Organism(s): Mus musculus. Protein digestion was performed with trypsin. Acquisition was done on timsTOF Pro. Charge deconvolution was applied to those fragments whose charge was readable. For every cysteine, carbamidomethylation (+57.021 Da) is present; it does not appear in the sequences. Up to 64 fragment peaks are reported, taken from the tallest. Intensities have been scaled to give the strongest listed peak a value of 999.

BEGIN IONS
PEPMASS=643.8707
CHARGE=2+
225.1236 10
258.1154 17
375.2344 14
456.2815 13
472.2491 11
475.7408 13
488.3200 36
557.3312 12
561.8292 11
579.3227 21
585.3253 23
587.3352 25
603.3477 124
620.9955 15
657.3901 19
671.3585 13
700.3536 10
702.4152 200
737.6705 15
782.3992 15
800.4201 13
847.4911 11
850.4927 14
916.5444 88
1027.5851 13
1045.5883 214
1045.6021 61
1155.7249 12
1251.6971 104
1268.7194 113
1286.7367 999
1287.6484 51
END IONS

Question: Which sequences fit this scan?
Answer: LQEK(+86.04)VDLLSR
Confidence: highly likely, 90%

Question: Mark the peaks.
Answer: 375.2344: y3, 488.3200: y4, 603.3477: y5, 702.4152: y6, 916.5444: y7, 1045.5883: y8, 587.3352: y9^2, 585.3253: b4, 1027.5851: y8-H2O, 225.1236: b2-NH3, 782.3992: b6-NH3, 557.3312: a4, 1286.7367: precursor

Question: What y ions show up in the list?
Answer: y3, y4, y5, y6, y7, y8 and y9.